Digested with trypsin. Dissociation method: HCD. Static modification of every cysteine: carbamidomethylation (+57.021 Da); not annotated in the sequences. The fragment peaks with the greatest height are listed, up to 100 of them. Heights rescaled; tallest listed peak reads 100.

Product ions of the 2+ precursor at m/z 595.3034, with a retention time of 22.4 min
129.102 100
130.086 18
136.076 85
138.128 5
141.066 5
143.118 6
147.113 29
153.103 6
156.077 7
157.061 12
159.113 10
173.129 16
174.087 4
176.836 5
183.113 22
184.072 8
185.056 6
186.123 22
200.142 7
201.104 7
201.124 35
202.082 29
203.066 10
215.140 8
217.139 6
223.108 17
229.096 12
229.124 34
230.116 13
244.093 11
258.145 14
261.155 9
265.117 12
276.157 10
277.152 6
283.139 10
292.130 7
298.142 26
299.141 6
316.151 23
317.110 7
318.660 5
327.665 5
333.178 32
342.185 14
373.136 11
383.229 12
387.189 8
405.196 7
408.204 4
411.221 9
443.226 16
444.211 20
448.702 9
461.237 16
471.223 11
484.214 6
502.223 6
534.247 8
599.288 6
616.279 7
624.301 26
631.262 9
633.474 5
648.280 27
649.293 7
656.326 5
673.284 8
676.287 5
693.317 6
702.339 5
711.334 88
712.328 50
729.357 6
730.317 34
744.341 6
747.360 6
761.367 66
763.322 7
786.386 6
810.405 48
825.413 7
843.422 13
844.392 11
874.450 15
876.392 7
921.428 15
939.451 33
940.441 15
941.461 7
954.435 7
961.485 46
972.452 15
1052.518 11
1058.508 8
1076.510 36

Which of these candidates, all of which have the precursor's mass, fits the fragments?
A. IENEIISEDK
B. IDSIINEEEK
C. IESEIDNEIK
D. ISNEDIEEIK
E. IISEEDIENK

B fits best. A count of matched b and y ions gives 2 for A, 10 for B, 2 for C, 4 for D and 5 for E.

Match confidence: 99%
Identified fragments: {"129.102": "y1-H2O", "130.086": "y1-NH3", "147.113": "y1", "201.124": "a2", "258.145": "y2-H2O", "276.157": "y2", "298.142": "b3-H2O", "316.151": "b3", "373.136": "internal NEE", "387.189": "y3-H2O", "405.196": "y3", "411.221": "b4-H2O", "534.247": "y4", "631.262": "y5-NH3", "648.280": "y5", "744.341": "y6-NH3", "761.367": "y6", "874.450": "y7", "961.485": "y8", "1058.508": "y9-H2O", "1076.510": "y9"}
Probable second peptide in the scan: GGSDGKPMIEVSYQGEK (3+), giving b3 202.082, b4 317.110, y3 333.178, y4 461.237, b6 502.223, y5 624.301, y6 711.334, b8 730.317, y7 810.405, b10 972.452